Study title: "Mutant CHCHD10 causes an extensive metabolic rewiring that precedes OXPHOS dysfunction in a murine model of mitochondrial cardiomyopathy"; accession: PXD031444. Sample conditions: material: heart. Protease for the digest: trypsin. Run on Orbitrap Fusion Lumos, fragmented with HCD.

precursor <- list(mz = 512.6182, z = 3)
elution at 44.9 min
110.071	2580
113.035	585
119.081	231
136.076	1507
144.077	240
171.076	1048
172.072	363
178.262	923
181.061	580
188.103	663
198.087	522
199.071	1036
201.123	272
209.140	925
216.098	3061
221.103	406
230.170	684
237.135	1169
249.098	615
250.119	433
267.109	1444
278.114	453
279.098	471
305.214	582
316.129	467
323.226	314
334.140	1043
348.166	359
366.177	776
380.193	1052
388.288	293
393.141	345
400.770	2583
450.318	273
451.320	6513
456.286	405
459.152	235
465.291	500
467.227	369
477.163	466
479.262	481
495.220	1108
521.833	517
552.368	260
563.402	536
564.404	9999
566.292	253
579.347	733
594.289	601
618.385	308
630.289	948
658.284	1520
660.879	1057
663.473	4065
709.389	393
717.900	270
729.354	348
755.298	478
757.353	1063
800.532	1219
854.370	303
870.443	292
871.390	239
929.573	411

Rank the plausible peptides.
TNYDIEHVIK[TMTpro] (99%)

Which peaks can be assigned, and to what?
564.404 y2, 451.320 y1, 663.473 y3, 216.098 b2, 400.770 y4^2, 110.071 imm(H), 136.076 imm(Y), 267.109 internal-EH, 800.532 y4, 237.135 internal-HV, 495.220 internal-DIEH, 660.879 y8^2, 380.193 internal-IEH, 199.071 b2-17, 209.140 internal-HV-28, 366.177 internal-EHV, 579.347 y7^2, 188.103 a2, 249.098 internal-EH-18, 305.214 whole tag, 198.087 b2-18, 521.833 y6^2, 465.291 y5^2, 479.262 internal-IEHV, 279.098 internal-YD, 477.163 b4-17, 278.114 internal-NY, 250.119 internal-NY-28, 929.573 y5, 456.286 y5-18^2, 709.389 y9-17^2, 348.166 internal-EHV-18, 393.141 internal-NYD, 717.900 y9^2

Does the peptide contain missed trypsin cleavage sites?
No missed sites.